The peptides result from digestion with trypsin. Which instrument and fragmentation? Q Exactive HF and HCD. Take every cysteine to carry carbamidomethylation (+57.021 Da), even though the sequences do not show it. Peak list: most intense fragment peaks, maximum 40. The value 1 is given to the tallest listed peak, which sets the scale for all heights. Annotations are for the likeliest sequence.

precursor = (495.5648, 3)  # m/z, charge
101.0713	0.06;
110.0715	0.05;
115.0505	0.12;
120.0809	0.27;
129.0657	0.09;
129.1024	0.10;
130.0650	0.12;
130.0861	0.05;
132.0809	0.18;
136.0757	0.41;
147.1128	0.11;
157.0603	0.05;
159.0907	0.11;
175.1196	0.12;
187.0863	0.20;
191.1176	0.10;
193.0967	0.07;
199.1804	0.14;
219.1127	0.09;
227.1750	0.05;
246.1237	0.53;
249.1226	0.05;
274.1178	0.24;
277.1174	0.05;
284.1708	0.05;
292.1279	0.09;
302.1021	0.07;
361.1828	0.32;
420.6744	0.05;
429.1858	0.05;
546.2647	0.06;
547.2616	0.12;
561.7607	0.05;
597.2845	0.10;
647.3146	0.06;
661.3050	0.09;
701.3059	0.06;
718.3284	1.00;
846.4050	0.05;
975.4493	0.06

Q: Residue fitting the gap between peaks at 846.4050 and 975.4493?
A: The peaks are 129.0443 apart, matching glutamate (E) with residue mass 129.0426.

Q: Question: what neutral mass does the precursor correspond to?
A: With 1.00728 as the proton mass, (m/z − 1.00728) × 3 = 1483.673 Da.

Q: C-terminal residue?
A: Lysine (K).

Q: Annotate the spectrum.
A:
147.11 y1
284.17 y2
546.26 y4
647.31 y5
846.41 y7
975.45 y8
561.76 y9(2+)
597.28 y10(2+)
129.07 b2
292.13 b3
129.10 y1-H2O
130.09 y1-NH3
274.12 b3-H2O
101.07 a2
110.07 Imm-H
120.08 Imm-F
136.08 Imm-Y

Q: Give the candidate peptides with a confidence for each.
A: AGYAFEQATDFHK (near certain)

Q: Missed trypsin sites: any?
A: Missed cleavages: none.

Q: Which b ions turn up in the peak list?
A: b2 and b3.

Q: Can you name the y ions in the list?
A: y1, y2, y4, y5, y7, y8, y9 and y10.

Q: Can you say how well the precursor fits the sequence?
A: The calculated m/z equals 495.5650; accordingly, the error equals -0.4 ppm.